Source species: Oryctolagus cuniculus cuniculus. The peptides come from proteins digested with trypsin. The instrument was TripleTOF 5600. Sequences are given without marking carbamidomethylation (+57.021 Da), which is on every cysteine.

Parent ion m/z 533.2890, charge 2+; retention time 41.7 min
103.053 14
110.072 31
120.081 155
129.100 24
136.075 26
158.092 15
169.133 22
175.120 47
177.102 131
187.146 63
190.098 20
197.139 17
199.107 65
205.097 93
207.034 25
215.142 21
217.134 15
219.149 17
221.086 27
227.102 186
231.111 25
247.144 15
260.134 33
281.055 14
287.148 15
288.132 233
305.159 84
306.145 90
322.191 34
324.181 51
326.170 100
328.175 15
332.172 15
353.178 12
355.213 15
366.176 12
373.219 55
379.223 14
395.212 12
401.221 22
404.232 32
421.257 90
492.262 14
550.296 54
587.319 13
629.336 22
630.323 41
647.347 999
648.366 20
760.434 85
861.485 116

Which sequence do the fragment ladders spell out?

At charge 2+, a precursor m/z of 533.2890 gives a neutral mass of 1064.563 Da.

For the y series, read from the C-terminus and start from water plus a proton (19.018):
y1 175.120: +156.102 = R
y2 322.191: +147.071 = F
y3 421.257: +99.066 = V
y4 550.296: +129.039 = E
y5 647.347: +97.051 = P
y6 760.434: +113.087 = L/I
y7 861.485: +101.051 = T
MH+ exceeds the last y ion by 204.09, corresponding to a gap, perhaps F + G

b ladder as read from the N-terminus, with a proton (1.007) as the base:
b2 205.097: +204.090 = a gap, perhaps F + G
b3 306.145: +101.048 = T

That gives <gap 204.090>TLPEVFR; these steps do not settle the rest. Read L as L or I.

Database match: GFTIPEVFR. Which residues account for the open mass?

204.090: GF, 204.090 by calculation
Its calculated mass is 1064.565 Da, and the precursor gives 1064.563.

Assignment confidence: 0.99
Fragment ions: 120.081 is imm. F | 158.092 is y1-NH3 | 175.120 is y1 | 177.102 is a2 | 199.107 is int. PE-CO | 205.097 is b2 | 219.149 is int. VF-CO | 227.102 is int. PE | 247.144 is int. VF | 288.132 is b3-H2O | 305.159 is y2-NH3 | 306.145 is b3 | 322.191 is y2 | 324.181 is y5++ | 326.170 is int. PEV | 401.221 is b4-H2O | 404.232 is y3-NH3 | 421.257 is y3 | 550.296 is y4 | 629.336 is y5-H2O | 630.323 is y5-NH3 | 647.347 is y5 | 760.434 is y6 | 861.485 is y7